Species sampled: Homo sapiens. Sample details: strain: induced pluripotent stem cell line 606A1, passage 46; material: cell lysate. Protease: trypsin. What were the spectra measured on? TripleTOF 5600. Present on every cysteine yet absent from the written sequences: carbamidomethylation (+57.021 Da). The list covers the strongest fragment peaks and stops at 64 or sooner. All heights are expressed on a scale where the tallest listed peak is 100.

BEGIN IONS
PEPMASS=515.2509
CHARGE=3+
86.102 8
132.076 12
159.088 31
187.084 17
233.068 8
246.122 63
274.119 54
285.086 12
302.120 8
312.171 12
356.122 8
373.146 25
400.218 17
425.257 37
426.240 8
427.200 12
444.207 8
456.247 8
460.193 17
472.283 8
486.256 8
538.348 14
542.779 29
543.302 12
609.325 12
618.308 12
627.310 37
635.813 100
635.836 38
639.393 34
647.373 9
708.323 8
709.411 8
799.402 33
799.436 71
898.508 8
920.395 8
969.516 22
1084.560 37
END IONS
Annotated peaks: 425.257 y3+ +IHR, 538.348 y4+ +L, 639.393 y5+ +T, 799.436 y6+ +C, 400.218 y6++, 898.508 y7+ +V, 969.516 y8+ +A, 1084.560 y9+ +D, 542.779 y9++, 635.813 y10++ +W, 274.119 b2+ +SW, 460.193 b3+ +W, 627.310 y10-NH3++, 246.122 a2+
First choice: SWWDAVCTLIHR - 99%
PTMs: only the fixed ones
Theoretical neutral mass: 1542.7402 Da
Error: -6.0 ppm
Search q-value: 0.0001
Neutral mass: 1542.731 Da
Order not fixed by the main ion series: S1-W2, I10-R12